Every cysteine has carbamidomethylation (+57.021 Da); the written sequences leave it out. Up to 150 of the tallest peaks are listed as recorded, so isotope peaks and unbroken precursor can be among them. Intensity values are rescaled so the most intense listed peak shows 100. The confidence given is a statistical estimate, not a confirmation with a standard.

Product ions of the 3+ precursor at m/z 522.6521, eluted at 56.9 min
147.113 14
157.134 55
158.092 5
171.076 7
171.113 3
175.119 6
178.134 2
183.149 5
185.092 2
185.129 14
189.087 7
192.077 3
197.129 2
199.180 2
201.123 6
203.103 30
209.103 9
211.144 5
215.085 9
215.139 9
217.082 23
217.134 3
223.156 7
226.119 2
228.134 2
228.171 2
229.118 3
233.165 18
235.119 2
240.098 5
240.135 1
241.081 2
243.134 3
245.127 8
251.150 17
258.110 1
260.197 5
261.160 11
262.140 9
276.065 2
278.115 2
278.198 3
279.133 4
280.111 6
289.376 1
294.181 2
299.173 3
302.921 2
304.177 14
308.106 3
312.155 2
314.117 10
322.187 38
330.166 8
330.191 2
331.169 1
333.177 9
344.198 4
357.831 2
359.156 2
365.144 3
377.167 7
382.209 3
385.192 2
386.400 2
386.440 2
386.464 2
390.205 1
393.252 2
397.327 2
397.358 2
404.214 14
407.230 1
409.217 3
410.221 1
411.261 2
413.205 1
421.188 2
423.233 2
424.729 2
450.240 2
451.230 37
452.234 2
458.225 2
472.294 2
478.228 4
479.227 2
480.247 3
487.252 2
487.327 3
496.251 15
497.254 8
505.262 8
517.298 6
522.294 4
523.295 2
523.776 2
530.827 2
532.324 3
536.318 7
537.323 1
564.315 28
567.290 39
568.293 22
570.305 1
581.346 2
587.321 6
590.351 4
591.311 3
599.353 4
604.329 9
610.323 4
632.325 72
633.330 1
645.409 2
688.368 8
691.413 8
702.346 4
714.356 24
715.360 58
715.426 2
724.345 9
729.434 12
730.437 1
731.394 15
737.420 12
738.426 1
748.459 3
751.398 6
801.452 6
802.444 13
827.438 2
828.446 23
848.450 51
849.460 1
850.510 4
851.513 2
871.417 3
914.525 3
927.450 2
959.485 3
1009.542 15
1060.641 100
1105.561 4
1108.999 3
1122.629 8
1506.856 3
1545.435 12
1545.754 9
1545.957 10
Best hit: AILAHPILSYNILK
Match probability: 99%
Mods: none; Molecular formula: C75H124N18O18; Calculated monoisotopic mass: 1564.9341 Da; Explained intensity: 18%; Bond coverage: 8 of 13; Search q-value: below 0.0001; Protein match: HD domain protein (FUT82_09355, A0A0B7GXJ2); Residues: 219-232
Fragment matches: y1 = 147.113; a2 = 157.134; b2 = 185.129; y2 = 260.197; y4 = 487.327; y9 2+ = 530.827; y10-H2O 2+ = 590.351; y10 2+ = 599.353; y12 2+ = 691.413; y6 = 737.420; y6 M+1 = 738.426; y7 = 850.510; y7 M+1 = 851.513; y9 = 1060.641
Further peaks fit a co-eluting peptide: HLAEICFLEQPFVKDDK/4 at m/z 523.02, with b2 = 251.150; y2 = 262.140; b3 = 322.187; y3 = 377.167; b4 = 451.230; y4 = 505.262; b5 = 564.315; y5 = 604.329; b6 = 724.345; y6 = 751.398; y7 = 848.450; b7 = 871.417; y9 = 1105.561

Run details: Experimental condition: organism: Treponema phagedenis; material: cell pellet. Proteins were subjected to digestion with trypsin. Tandem mass spectra were obtained on Q Exactive.